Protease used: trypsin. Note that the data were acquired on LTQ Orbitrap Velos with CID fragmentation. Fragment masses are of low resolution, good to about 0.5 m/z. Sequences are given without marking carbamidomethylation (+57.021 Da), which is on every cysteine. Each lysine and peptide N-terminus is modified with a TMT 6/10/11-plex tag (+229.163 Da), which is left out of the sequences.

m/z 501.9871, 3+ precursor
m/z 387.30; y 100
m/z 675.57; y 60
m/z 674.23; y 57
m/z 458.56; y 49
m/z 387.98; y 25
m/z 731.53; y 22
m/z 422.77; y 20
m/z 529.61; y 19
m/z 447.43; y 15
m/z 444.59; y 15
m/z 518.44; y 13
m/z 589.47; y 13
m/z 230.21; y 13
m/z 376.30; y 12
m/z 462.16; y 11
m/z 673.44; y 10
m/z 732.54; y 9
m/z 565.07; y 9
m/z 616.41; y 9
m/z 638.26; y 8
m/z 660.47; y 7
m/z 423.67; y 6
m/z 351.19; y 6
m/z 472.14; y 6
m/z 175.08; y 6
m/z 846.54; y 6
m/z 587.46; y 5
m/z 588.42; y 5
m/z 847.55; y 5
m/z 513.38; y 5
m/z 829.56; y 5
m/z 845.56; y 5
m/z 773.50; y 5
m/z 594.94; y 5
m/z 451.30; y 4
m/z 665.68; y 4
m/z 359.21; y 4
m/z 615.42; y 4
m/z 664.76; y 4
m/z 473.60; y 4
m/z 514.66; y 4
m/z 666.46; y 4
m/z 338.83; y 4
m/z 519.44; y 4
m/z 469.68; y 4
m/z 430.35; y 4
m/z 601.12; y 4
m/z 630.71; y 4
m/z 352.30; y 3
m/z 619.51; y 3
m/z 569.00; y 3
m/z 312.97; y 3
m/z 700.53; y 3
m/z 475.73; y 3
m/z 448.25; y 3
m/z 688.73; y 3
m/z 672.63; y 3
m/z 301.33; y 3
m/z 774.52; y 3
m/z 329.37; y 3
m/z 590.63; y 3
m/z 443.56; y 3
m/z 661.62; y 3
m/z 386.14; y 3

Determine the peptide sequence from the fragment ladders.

Precursor: m/z 501.9871; charge: 3+; neutral mass: 1502.939 Da.

y series from the C-terminal end, starting value H2O + H+ (19.018):
y1 376.30: +357.28 = K(+229.16)
y2 447.43: +71.13 = A
y3 518.44: +71.01 = A
y4 589.47: +71.03 = A
y5 660.47: +71.00 = A
y6 731.53: +71.06 = A
y7 846.54: +115.01 = D
The whole peptide (MH+) lies 657.41 above the last y ion, matching a gap (could be A + K(+229.16), after taking off the terminal +229.16, in either order)

Beginning at a proton (1.007), read the b ions from the N-terminus:
b1 587.46: +586.45 = K(+229.16) with the terminal +229.16
b? 773.50: +186.04 = a gap (could be W, or A + D, or E + G, or S + V, in either order)

Between the cleavages of b 587.46 and y 846.54, by the precursor mass: 70.95 = A

The peptide that matches is KADAAAAAK, with a calculated mass of 1502.939 Da.

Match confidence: 99%
Peak assignments:
y1 +K 376.30
y2 +A 447.43
y3 +A 518.44
y4 +A 589.47
y5 +A 660.47
y6 +A 731.53
y7 +D 846.54
b1 +K 587.46
b3 +AD 773.50
b3++ 387.30
b4++ +A 422.77
b5++ +A 458.56
b7++ +AA 529.61
b8++ +A 565.07
y2-NH3 430.35
y2 isotope 448.25
y3 isotope 519.44
y4 isotope 590.63
y5 isotope 661.62
y6 isotope 732.54
b3 isotope 774.52